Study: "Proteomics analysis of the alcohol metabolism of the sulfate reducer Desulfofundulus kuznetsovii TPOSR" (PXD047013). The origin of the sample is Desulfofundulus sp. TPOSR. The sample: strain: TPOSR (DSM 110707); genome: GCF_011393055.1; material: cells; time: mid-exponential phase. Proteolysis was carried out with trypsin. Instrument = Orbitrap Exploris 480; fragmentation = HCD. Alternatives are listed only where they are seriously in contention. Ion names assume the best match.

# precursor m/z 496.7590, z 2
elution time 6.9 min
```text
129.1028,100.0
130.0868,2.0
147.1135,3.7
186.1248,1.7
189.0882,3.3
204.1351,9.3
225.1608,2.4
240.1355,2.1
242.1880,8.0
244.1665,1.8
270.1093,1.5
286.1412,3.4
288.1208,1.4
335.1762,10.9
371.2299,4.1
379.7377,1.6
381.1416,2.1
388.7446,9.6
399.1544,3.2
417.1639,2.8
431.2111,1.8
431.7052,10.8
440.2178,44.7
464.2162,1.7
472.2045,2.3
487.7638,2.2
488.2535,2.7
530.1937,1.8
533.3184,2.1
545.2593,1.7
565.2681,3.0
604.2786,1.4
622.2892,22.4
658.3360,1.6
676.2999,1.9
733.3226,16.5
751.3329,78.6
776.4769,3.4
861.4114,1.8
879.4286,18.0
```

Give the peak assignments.
147.1135 = y_1; 204.1351 = y_2; 335.1762 = y_3; 464.2162 = y_4; 565.2681 = y_5; 622.2892 = y_6; 751.3329 = y_7; 879.4286 = y_8; 440.2178 = y_8++; 242.1880 = b_2; 371.2299 = b_3; 129.1028 = y_1-H2O; 130.0868 = y_1-NH3; 186.1248 = y_2-H2O; 604.2786 = y_6-H2O; 733.3226 = y_7-H2O; 861.4114 = y_8-H2O; 431.2111 = y_8-H2O++; 431.7052 = y_8-NH3++; 225.1608 = b_2-NH3; 270.1093 = EGT-H2O internal; 288.1208 = EGT internal; 417.1639 = EGTE internal

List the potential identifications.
{"IKEGTEMGK": "very strong"}

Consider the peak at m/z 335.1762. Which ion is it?
The ion at m/z 335.1762 is y_3, corresponding to the last 3 residues (MGK), charge 1+.